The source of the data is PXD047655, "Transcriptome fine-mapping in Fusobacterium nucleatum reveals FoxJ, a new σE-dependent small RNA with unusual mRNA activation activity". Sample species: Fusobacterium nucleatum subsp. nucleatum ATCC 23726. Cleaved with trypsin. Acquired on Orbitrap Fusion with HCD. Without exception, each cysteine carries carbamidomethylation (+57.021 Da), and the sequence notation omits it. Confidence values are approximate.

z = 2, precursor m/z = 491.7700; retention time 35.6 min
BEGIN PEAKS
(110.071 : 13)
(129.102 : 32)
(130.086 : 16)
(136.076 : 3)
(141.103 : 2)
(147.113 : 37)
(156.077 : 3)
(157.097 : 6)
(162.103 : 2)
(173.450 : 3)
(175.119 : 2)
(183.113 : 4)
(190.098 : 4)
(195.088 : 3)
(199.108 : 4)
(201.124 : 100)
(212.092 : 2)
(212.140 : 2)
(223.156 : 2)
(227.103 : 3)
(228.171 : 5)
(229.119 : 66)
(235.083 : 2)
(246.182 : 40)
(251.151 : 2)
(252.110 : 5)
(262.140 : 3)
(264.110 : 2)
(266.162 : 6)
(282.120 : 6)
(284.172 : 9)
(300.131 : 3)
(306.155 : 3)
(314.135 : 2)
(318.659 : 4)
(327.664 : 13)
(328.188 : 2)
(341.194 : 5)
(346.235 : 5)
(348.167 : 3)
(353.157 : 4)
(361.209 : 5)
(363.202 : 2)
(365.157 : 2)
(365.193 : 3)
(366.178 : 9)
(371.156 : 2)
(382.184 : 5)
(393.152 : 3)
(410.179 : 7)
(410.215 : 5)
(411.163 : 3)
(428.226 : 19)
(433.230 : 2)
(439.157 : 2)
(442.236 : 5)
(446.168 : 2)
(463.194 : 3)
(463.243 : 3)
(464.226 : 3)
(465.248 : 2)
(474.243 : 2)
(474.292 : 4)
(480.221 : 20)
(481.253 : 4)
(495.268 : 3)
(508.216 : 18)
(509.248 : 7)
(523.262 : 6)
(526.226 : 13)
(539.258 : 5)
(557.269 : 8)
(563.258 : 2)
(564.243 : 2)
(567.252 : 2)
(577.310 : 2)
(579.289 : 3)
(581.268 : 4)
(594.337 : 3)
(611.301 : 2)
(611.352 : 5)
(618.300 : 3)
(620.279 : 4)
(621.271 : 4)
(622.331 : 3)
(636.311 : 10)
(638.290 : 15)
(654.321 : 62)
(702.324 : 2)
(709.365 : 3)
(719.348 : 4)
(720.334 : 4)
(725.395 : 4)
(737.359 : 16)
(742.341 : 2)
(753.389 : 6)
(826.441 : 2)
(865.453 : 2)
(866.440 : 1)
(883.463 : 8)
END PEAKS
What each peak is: [(147.113, "y1 +K"), (246.182, "y2 +V"), (883.463, "y8"), (442.236, "y8^2+"), (229.119, "b2 +VE"), (366.178, "b3 +H"), (480.221, "b4 +N"), (567.252, "b5 +S"), (737.359, "b7 +GI"), (129.102, "y1-H2O"), (130.086, "y1-NH3"), (228.171, "y2-H2O"), (865.453, "y8-H2O"), (866.440, "y8-NH3"), (433.230, "y8-H2O^2+"), (348.167, "b3-H2O"), (463.194, "b4-NH3"), (719.348, "b7-H2O"), (720.334, "b7-NH3"), (201.124, "a2"), (539.258, "a5"), (709.365, "a7"), (252.110, "internal HN"), (110.071, "immonium H")]
Best match: VEHNSGIVK (99%)
Modified residues: none
Formula: C42H71N13O14
Share of listed intensity explained: 51%
Taxon: Fusobacterium nucleatum
Measured neutral mass: 981.525 Da
Stretches of unproven order: G6-I7
Probable co-eluting peptide: DLVPESGHK/2 at m/z 491.25, with y2 284.172, b3 328.188, y3 341.194, y4 428.226, y5 557.269, y6 654.321, y7 753.389